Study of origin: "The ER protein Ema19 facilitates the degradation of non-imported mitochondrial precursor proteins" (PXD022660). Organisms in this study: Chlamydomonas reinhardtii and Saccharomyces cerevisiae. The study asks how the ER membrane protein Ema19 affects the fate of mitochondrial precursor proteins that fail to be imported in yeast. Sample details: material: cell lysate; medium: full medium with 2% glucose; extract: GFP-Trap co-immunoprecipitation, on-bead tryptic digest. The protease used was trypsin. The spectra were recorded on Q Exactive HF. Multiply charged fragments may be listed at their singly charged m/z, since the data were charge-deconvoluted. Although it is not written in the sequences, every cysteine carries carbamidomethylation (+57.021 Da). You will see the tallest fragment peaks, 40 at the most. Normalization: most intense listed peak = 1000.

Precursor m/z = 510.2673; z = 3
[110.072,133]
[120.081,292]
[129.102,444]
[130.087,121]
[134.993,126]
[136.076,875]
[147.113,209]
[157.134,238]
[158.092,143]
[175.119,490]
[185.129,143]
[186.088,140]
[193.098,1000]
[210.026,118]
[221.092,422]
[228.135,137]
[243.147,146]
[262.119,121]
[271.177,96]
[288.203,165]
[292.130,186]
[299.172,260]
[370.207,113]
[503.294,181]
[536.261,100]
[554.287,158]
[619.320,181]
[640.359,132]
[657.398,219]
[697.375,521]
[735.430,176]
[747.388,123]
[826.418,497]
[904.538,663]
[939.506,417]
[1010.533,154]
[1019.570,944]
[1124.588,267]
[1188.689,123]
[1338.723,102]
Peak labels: 193.098 (a2); 136.076 (imm Y); 697.375 (y6); 826.418 (y7); 175.119 (y1); 221.092 (b2); 939.506 (y8); 1124.588 (y10); 299.172 (internal ALN); 157.134 (internal AL-CO); 292.130 (b3); 503.294 (y4); 288.203 (y2); 554.287 (y10-NH3++); 1010.533 (y9); 243.147 (y4-H2O++); 158.092 (y1-NH3); 185.129 (internal AL); 186.088 (internal NA); 228.135 (internal LN); 110.072 (imm H); 640.359 (y5); 370.207 (internal ALNA); 271.177 (y2-NH3)
Best hit: GYALNALEGHSQLR
Probability: 99%
Formula: C66H105N21O21 | Share of listed intensity explained: 63% | Backbone bonds with an ion: 11 of 13 | Source protein: Endoplasmic reticulum transmembrane helix translocase (SPF1, P39986) | Location: 767-780 | Taxon: Saccharomyces cerevisiae | Termini: one end was not made by the enzyme